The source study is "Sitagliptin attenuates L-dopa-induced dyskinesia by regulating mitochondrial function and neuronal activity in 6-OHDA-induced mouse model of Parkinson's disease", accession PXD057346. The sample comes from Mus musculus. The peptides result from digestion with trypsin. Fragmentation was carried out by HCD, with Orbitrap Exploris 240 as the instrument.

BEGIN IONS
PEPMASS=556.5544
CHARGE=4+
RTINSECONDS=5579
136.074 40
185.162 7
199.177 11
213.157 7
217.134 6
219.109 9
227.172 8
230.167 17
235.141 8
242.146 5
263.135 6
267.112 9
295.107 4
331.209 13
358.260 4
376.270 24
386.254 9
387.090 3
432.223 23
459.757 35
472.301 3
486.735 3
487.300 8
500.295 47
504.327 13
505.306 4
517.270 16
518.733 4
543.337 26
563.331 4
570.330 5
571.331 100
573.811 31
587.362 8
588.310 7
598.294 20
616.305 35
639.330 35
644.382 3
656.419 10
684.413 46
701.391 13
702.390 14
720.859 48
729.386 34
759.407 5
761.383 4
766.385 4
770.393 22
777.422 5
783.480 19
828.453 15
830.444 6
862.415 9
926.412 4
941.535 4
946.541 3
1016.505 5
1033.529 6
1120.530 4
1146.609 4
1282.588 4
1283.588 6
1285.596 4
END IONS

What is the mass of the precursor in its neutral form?
That works out to 2222.188 Da: (m/z − 1.00728) × 4.

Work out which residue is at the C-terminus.
K = lysine.

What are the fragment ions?
571.33 b4
720.86 y10^2
500.30 b3
684.41 b5
136.07 imm(Y)
459.76 y6^2
639.33 y9^2
573.81 y8^2
543.34 a4
376.27 y1
770.39 y11^2
783.48 b6
230.17 tag ion
517.27 y7^2
331.21 y3^2
656.42 a5
267.11 int(YM-CO)
386.25 b2
487.30 y2-H2O
235.14 int(VY-CO)
213.16 int(IV)
185.16 int(IV-CO)
263.14 int(VY)
1033.53 y7
830.44 y5-NH3
759.41 y4-NH3
1016.51 y7-NH3
1146.61 y8
505.31 y2
358.26 a2
295.11 int(YM)
761.38 y11-H2O^2
472.30 a3
946.54 b7
644.38 y3-NH3

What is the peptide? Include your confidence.
(tmt)-GVNAIVYMIDAADREK(tmt), secure